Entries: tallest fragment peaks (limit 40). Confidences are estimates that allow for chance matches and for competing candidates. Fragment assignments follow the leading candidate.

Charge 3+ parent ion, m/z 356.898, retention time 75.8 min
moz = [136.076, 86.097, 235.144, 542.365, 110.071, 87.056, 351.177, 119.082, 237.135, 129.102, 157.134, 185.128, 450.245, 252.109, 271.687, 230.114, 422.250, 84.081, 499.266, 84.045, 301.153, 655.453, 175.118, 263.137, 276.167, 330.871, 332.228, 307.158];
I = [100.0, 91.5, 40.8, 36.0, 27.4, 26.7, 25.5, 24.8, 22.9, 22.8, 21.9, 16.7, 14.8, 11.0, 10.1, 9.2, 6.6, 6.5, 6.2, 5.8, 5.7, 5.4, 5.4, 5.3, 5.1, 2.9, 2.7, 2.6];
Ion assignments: Imm-Q-NH3 84.05; Imm-K-NH3 84.08; Imm-L/I 86.10; y1-H2O 129.10; b2 230.11; y5++ 271.69; b3 301.15; y3 332.23; y5 542.37; y6 655.45
Best match: TQAILPLKGK (secure, 99%)
Mods: none; Calculated monoisotopic mass: 1067.6703 Da; Cleavages seen: 5 of 9; Stretches of unproven order: T1-Q2, P6-L7, K8-K10

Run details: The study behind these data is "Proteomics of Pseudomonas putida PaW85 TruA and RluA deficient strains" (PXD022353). organism=Pseudomonas putida KT2440. Recorded for this sample: strain: PaW85 (KT2440 isogenic); material: whole cells; genotype: wild type; medium: M9 glucose + casamino acids; time: mid-log phase. Protein cleavage by trypsin. Mass spectrometer used: LTQ Orbitrap XL.